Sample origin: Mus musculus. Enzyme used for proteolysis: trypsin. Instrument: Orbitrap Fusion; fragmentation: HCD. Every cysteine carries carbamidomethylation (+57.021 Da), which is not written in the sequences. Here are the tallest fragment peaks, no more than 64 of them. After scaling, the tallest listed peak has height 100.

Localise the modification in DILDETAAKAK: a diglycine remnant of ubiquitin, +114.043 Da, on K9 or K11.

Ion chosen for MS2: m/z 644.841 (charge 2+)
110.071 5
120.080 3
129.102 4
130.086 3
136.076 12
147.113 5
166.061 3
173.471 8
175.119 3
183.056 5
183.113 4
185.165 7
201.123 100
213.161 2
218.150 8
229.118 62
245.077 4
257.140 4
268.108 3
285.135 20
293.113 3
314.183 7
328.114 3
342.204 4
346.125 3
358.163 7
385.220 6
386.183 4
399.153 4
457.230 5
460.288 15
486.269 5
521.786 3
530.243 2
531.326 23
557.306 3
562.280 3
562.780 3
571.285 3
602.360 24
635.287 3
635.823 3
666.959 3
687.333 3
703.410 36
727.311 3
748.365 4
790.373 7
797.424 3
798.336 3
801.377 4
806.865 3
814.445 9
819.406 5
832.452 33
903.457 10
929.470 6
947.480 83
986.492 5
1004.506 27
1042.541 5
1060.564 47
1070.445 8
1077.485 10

Supporting ion data: y1+ at 147.113 and y2+ at 218.150. Fit: K9, not K11. Modified at K9: DILDETAAK[GG]AK.

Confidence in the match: near certain
Annotation:
129.102	y1-H2O+
130.086	y1-NH3+
147.113	y1+
201.123	a2+
218.150	y2+
229.118	b2+
245.077	int DE
314.183	int AK[GG]
328.114	int DET-H2O
342.204	b3+
346.125	int DET
358.163	int LDE
385.220	int AAK[GG]
457.230	b4+
460.288	y3+
486.269	int TAAK[GG]
521.786	y9-H2O++
531.326	y4+
562.780	b10-H2O++
602.360	y5+
703.410	y6+
814.445	y7-H2O+
832.452	y7+
929.470	y8-H2O+
947.480	y8+
1060.564	y9+